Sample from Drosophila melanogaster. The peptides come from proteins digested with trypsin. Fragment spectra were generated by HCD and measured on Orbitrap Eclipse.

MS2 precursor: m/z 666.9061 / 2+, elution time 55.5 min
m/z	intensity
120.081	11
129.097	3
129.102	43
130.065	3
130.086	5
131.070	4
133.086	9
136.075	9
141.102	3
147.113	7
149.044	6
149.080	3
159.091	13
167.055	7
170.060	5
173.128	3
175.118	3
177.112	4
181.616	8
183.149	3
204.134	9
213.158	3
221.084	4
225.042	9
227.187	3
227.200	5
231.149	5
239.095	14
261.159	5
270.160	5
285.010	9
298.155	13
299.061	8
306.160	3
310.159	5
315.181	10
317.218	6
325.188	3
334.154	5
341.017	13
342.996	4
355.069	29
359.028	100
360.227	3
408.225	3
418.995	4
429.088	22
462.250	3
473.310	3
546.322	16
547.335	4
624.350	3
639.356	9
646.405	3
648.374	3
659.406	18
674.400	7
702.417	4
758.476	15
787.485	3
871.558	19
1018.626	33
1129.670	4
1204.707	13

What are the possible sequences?
KWFLVITQLGK
Confidence: 0.99
Alternatives: none found

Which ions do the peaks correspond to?
129.102 [y1-H2O], 1018.626 [y9], 871.558 [y8], 659.406 [y6], 546.322 [y5], 758.476 [y7], 1204.707 [y10], 298.155 [b2-NH3], 159.091 [immonium W], 120.081 [immonium F], 315.181 [b2], 204.134 [y2], 147.113 [y1], 674.400 [b5], 317.218 [y3], 130.086 [y1-NH3], 1129.670 [b9], 787.485 [b6], 360.227 [FLV internal], 646.405 [a5], 473.310 [FLVI internal], 462.250 [b3]

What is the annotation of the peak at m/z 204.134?
The peak at m/z 204.134 is y2: the last 2 residues (GK), charge 1+.

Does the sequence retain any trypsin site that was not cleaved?
The missed-cleavage count is 1, with no cut after K1.